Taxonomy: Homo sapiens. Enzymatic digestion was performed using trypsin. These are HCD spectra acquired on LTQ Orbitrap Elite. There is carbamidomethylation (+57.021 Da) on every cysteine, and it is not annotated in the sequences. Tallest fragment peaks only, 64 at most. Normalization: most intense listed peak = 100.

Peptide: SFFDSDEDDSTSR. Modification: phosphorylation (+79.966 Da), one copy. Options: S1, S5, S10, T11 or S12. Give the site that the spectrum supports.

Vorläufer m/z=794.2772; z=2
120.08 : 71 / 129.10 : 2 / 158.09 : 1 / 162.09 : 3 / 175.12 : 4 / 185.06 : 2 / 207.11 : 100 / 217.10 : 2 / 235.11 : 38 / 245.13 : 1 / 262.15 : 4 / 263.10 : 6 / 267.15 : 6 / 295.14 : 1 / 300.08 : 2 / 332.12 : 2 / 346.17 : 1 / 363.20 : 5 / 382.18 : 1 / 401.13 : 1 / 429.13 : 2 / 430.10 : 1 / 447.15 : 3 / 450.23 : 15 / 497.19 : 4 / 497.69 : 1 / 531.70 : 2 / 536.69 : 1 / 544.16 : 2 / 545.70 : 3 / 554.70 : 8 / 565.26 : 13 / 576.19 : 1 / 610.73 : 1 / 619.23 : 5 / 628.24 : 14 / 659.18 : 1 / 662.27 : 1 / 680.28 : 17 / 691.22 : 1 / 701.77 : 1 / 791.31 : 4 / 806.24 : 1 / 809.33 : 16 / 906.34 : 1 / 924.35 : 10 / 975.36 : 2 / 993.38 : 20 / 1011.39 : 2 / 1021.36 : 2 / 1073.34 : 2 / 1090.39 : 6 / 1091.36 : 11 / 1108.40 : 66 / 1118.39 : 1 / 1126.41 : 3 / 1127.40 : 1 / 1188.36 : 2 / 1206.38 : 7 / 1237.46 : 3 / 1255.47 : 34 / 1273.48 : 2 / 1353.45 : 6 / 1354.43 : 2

The ions b2 at 235.11, y9 at 1091.36 and y10 at 1206.38 fit S5 and not S1. Placement on S5 fits y4 at 450.23, y6 at 680.28 and y7 at 809.33; placement on S10 does not. Checked against y4 at 450.23, y6 at 680.28 and y7 at 809.33: S5 fits, no fit for T11. Position of the modification: S5. Written out: SFFDS[Phospho]DEDDSTSR.

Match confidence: high, 99%
Peak annotations: imm F 120.08, y1-NH3 158.09, y1 175.12, a2 207.11, b2-H2O 217.10, b2 235.11, y2-NH3 245.13, y2 262.15, int FD 263.10, int FF-CO 267.15, int FF 295.14, y3 363.20, b3 382.18, int FDS[Phospho] 430.10, y4 450.23, y9-H3PO4^2+ 497.19, y10-H3PO4^2+ 554.70, y5 565.26, y11-H3PO4^2+ 628.24, y6-H2O 662.27, y6 680.28, y12-H3PO4^2+ 701.77, y7-H2O 791.31, y7 809.33, y8-H2O 906.34, y8 924.35, y9-H3PO4 993.38, y9-H2O 1073.34, y9 1091.36, y10-H3PO4 1108.40, y10-H2O 1188.36, y10 1206.38, y11-H3PO4 1255.47, y11 1353.45